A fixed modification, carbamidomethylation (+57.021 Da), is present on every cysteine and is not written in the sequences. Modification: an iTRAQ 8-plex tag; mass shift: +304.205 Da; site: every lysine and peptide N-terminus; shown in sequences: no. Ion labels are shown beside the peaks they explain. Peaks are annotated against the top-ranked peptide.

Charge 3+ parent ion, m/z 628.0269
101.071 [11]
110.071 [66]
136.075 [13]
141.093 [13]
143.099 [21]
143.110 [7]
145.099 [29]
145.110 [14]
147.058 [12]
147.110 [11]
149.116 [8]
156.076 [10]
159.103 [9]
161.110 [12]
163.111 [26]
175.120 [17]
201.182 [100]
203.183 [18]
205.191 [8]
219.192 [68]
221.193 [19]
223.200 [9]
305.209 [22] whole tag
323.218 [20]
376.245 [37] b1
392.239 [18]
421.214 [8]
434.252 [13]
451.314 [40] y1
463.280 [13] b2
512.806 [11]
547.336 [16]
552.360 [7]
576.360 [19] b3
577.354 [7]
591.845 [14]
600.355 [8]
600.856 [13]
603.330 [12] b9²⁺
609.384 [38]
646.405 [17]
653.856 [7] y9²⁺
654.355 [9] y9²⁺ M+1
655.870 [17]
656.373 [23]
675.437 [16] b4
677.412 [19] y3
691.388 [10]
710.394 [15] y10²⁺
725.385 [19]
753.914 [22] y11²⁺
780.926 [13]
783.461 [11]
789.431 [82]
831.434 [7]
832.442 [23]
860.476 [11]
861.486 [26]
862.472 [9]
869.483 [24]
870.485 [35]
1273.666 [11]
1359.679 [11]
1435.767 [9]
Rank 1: ASLVMGGERPEK
Conf.: 99%
Modifications: only the fixed ones
Elemental formula: C67[13C]14H140N22[15N]2O24S
Error: -0.8 ppm
Organism: Penaeus vannamei
Precursor neutral mass: 1881.059 Da
Order not shown by the fragments: M5-R9, P10-E11

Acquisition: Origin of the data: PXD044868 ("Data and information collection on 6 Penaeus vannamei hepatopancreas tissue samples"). This sample is of Penaeus vannamei origin. Sample conditions: material: hepatopancreas; treatment: white spot syndrome virus infection; time: 12 h post infection. The peptides result from digestion with trypsin. Spectra from Q Exactive HF.